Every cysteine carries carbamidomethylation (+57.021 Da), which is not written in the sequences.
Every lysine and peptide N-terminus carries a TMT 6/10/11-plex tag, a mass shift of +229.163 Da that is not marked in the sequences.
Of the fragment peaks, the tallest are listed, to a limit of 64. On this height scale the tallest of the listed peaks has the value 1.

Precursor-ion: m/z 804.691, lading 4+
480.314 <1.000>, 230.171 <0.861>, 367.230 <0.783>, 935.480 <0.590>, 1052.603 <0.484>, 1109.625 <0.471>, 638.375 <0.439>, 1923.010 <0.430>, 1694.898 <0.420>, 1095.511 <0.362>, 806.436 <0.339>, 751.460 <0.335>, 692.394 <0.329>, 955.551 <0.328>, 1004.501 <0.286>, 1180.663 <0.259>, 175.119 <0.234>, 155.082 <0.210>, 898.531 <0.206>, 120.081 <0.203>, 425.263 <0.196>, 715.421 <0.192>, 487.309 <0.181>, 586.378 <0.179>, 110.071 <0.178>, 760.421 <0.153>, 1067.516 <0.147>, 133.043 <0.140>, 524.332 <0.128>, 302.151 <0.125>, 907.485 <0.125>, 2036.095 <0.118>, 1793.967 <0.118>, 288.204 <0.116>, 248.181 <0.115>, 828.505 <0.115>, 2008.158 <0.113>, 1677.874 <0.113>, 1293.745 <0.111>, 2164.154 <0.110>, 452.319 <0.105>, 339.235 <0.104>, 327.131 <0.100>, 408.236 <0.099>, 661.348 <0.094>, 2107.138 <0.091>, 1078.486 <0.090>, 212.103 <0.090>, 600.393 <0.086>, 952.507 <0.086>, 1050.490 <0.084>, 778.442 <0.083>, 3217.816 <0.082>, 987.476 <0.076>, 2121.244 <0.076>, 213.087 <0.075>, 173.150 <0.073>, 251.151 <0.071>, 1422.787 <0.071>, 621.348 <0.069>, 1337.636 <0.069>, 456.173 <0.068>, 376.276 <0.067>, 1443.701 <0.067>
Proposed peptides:
- HLPDNECIEKVEIAGPGFINVHLR [firm]
Chemical formula: C138[13C]8H233N37[15N]2O40S
Calculated mass: 3214.7327 Da
Taxon: Homo sapiens
Neutral mass: 3214.735 Da
Identified fragments: 110.07 imm. H | 120.08 imm. F | 133.04 imm. C(cam) | 155.08 int GP | 175.12 y1 | 212.10 int GPG | 213.09 int PD | 230.17 cleaved tag | 251.15 int HL | 288.20 y2 | 302.15 int PGF | 327.13 int PDN | 339.24 a1 | 367.23 b1 | 408.24 y3-NH3 | 425.26 y3 | 452.32 a2 | 456.17 int PDNE | 480.31 b2 | 487.31 int EK | 524.33 y4 | 586.38 int EKV | 600.39 int IEK | 621.35 y5-NH3 | 638.38 y5 | 692.39 b4 | 715.42 int EKVE | 751.46 y6 | 760.42 int CIEK | 778.44 a5 | 806.44 b5 | 898.53 y7 | 907.49 a6 | 935.48 b6 | 955.55 y8 | 1052.60 y9 | 1067.52 a7 | 1078.49 b7-NH3 | 1095.51 b7 | 1109.63 y10 | 1180.66 y11 | 1293.75 y12 | 1337.64 b9 | 1422.79 y13 | 1677.87 b10-NH3 | 1694.90 b10 | 1793.97 b11 | 1923.01 b12 | 2008.16 y16 | 2036.10 b13 | 2107.14 b14 | 2121.24 y17 | 2164.15 b15

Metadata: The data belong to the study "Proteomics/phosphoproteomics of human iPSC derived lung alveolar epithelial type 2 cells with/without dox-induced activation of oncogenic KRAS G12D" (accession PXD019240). The sample was obtained from Homo sapiens. Peptides were generated by digestion with trypsin. Acquisition was done on Q Exactive HF-X. Fragments with a clear isotope pattern were recalculated as singly charged ions.